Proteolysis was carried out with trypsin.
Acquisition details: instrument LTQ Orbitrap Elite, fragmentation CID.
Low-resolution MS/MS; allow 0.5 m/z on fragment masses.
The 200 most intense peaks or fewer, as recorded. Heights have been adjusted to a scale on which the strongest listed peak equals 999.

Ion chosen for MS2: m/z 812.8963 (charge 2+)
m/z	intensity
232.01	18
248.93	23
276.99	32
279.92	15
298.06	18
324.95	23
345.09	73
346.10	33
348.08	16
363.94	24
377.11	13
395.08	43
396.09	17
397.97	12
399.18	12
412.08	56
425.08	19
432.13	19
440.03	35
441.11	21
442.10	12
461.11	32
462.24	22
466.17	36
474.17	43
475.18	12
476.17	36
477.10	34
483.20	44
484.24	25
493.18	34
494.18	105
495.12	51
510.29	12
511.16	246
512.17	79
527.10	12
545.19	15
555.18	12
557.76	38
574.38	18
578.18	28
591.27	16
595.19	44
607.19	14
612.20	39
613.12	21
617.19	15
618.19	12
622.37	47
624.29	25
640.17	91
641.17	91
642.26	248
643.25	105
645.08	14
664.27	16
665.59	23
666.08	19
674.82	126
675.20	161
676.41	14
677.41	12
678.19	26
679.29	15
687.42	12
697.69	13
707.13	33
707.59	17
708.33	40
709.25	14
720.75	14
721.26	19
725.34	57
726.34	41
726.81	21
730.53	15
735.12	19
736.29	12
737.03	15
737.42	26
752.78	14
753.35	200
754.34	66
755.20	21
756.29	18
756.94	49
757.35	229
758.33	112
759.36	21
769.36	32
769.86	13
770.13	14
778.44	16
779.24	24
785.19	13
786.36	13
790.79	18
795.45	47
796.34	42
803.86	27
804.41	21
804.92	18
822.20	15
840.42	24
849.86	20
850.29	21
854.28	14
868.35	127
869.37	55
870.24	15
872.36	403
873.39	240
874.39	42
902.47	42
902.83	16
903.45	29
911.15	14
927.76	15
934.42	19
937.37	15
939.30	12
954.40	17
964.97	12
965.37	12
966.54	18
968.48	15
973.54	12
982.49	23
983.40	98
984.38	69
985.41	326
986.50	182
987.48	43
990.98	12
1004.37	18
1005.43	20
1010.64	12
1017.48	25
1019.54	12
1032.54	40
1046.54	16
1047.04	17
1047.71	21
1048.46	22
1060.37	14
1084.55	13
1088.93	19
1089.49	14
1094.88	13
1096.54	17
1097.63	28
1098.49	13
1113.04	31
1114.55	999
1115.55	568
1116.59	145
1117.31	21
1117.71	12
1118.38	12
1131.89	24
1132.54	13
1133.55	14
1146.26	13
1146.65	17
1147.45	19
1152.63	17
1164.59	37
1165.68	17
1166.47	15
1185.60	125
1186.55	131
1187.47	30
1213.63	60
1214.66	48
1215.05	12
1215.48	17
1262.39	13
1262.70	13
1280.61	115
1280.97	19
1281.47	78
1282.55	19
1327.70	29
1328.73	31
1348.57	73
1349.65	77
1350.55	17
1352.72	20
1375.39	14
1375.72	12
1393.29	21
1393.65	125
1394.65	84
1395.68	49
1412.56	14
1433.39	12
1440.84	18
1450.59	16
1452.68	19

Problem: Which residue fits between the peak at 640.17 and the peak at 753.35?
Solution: That is a gap of 113.18, so it matches leucine or isoleucine (L/I) (residue mass 113.08).

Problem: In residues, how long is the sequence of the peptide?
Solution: Residues: 14.

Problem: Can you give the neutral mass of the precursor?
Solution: A neutral mass of 1623.778 Da follows from (m/z − 1.00728) × 2.

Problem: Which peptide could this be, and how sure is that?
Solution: LYYAELDDPAEIGR [0.99]

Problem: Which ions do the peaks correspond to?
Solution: 1114.55 = y10+; 1115.55 = y10+ isotope; 872.36 = y8+; 985.41 = y9+; 642.26 = y6+; 511.16 = b4+; 873.39 = y8+ isotope; 757.35 = y7+; 753.35 = b6+; 986.50 = y9+ isotope; 675.20 = y12++; 868.35 = b7+; 1185.60 = y11+; 1393.65 = b12+; 1280.61 = b11+; 758.33 = y7+ isotope; 494.18 = b4-NH3+; 643.25 = y6+ isotope; 983.40 = b8+; 640.17 = b5+; 1394.65 = b12+ isotope; 512.17 = b4+ isotope; 1349.65 = y12+ isotope; 1348.57 = y12+; 345.09 = y3+; 984.38 = b8+ isotope; 754.34 = b6+ isotope; 725.34 = a6+; 869.37 = b7+ isotope; 483.20 = a4+; 474.17 = y4+; 612.20 = a5+; 557.76 = y10++; 624.29 = y6-H2O+; 840.42 = a7+; 850.29 = b7-H2O+; 475.18 = y4+ isotope